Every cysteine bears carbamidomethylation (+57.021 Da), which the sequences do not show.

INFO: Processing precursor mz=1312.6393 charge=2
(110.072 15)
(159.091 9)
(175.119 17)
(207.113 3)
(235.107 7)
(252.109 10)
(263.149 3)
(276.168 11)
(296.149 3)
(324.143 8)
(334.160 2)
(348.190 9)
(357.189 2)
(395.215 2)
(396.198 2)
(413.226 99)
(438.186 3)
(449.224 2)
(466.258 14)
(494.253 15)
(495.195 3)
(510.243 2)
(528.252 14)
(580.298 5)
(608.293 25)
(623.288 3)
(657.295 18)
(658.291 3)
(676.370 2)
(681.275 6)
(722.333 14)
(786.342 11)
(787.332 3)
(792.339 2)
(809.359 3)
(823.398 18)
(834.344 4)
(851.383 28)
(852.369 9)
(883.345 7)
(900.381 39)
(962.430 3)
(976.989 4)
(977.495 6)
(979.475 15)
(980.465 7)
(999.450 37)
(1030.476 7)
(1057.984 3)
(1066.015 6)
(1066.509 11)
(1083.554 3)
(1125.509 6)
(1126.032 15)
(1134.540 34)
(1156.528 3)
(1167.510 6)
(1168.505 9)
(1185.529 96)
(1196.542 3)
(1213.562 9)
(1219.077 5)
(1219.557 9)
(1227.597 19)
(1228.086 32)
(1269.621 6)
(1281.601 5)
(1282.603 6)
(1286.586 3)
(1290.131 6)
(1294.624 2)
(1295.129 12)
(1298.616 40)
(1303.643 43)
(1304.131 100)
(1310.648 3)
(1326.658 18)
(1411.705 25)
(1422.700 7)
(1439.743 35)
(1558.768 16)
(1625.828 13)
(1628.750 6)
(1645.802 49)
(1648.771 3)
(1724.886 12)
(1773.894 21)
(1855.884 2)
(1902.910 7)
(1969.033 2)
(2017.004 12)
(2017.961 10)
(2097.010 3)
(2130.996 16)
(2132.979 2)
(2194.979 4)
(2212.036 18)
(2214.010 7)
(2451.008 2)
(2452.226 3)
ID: GIWHNNEKSFLIWVNEEDHTR - 0.99
Modifications: none
Calculated monoisotopic mass: 2623.2568 Da
Mass error: +2.8 ppm
Intensity explained: 86%
Cleavages seen: 19 of 20
Protein: Creatine kinase U-type, mitochondrial (CKMT1A, P12532)
Protein positions: 249-269
Protein's organism: Homo sapiens
Precursor neutral mass: 2623.264 Da
Residues the ladder does not order: G1-I2
Assigned peaks: Imm-H at 110.072, Imm-W at 159.091, y1+ at 175.119, internal-SF-CO at 207.113, internal-SF at 235.107, internal-HN at 252.109, y2+ at 276.168, internal-WH-CO at 296.149, internal-WH at 324.143, internal-SFL at 348.190, b3+ at 357.189, y3-H2O+ at 395.215, y3-NH3+ at 396.198, y3+ at 413.226, internal-WHN at 438.186, a4+ at 466.258, b4+ at 494.253, internal-HNNE at 495.195, y4-H2O+ at 510.243, y4+ at 528.252, a5+ at 580.298, b5+ at 608.293, y5+ at 657.295, b6+ at 722.333, y6+ at 786.342, y13++ at 823.398, b7-NH3+ at 834.344, b7+ at 851.383, y7-NH3+ at 883.345, y7+ at 900.381, b8+ at 979.475, y8+ at 999.450, y17++ at 1066.015, b9+ at 1066.509, y18-NH3++ at 1126.032, y18++ at 1134.540, y9-H2O+ at 1167.510, y9-NH3+ at 1168.505, y9+ at 1185.529, b10-NH3+ at 1196.542, b10+ at 1213.562, y19-NH3++ at 1219.077, y19++ at 1227.597, y10-NH3+ at 1281.601, y10-NH3+ M+1 at 1282.603, y10+ at 1298.616, p-H2O++ at 1303.643, p-NH3++ at 1304.131, b11+ at 1326.658, y11+ at 1411.705, b12-NH3+ at 1422.700, b12+ at 1439.743, y12+ at 1558.768, b13+ at 1625.828, y13-NH3+ at 1628.750, y13+ at 1645.802, b14+ at 1724.886, y14+ at 1773.894, y15+ at 1902.910, y16+ at 2017.004, b17+ at 2097.010, y17+ at 2130.996, b18+ at 2212.036

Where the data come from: Organism: Homo sapiens. enzyme=trypsin. Fragmentation technique: HCD.